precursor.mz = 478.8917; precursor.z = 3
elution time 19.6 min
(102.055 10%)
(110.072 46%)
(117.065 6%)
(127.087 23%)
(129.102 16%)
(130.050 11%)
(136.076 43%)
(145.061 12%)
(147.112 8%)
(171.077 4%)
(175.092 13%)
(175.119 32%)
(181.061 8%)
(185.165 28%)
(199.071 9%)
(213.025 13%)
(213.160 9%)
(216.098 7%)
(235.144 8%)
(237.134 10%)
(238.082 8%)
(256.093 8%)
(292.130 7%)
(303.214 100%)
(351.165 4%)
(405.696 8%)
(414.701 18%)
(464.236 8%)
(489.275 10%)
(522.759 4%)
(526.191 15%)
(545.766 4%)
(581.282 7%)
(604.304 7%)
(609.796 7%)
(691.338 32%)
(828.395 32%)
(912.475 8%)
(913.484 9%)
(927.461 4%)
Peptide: (ac)-SSGAYVHSDADKR
Posterior probability: 99%
PTMs: acetylation on the N-terminus; Elemental formula: C59H91N19O23; Calculated mass: 1433.6535 Da; Explained intensity: 71%; Bonds covered: 11 of 12
Interpreted peaks: a_1 = 102.055 | H immonium = 110.072 | internal SG-CO = 117.065 | b_1 = 130.050 | Y immonium = 136.076 | internal SG = 145.061 | y_1 = 175.119 | b_2-H2O = 199.071 | internal SGA = 216.098 | internal VH = 237.134 | b_3-H2O = 256.093 | internal GAY = 292.130 | y_2 = 303.214 | y_7-H2O 2+ = 405.696 | y_7 2+ = 414.701 | y_8 2+ = 464.236 | y_4 = 489.275 | y_9 2+ = 545.766 | y_10 2+ = 581.282 | y_5 = 604.304 | y_11 2+ = 609.796 | y_6 = 691.338 | y_7 = 828.395 | y_8 = 927.461

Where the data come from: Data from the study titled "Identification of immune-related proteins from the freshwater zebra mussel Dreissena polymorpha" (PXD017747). The sample was obtained from Dreissena polymorpha. The digestion used trypsin. Measurements were performed with Q Exactive HF as the instrument.